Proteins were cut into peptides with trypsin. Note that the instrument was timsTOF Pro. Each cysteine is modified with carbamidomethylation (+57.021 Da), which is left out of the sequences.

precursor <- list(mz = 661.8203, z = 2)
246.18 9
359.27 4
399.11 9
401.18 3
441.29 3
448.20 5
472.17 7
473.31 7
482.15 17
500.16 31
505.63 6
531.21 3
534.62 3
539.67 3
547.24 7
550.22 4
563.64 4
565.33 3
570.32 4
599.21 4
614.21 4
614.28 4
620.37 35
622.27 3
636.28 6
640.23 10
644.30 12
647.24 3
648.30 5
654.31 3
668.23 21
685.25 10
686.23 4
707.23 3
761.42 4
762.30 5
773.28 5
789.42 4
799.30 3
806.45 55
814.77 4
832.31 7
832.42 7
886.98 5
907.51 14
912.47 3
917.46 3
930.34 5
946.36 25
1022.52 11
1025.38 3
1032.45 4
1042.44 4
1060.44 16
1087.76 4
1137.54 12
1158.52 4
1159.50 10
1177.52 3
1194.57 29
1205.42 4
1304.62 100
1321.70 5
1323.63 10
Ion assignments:
246.18,y2
359.27,y3
473.31,y4
620.37,y5
806.45,y6
907.51,y7
1022.52,y8
1137.54,y9
1194.57,y10
789.42,y6-NH3
399.11,b4-NH3
500.16,b5-NH3
685.25,b6-H2O
686.23,b6-NH3
832.31,b7-H2O
946.36,b8-H2O
1060.44,b9-NH3
1158.52,b10-H2O
1159.50,b10-NH3
448.20,internal-WFN
550.22,internal-DTWF
Putative peptide: QGDDTWFNIVK (0.99)
Elemental formula: C60H87N15O19
Explained intensity: 49%
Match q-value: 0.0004
Measured neutral mass: 1321.626 Da
Residues whose order the peaks leave open: V10-K11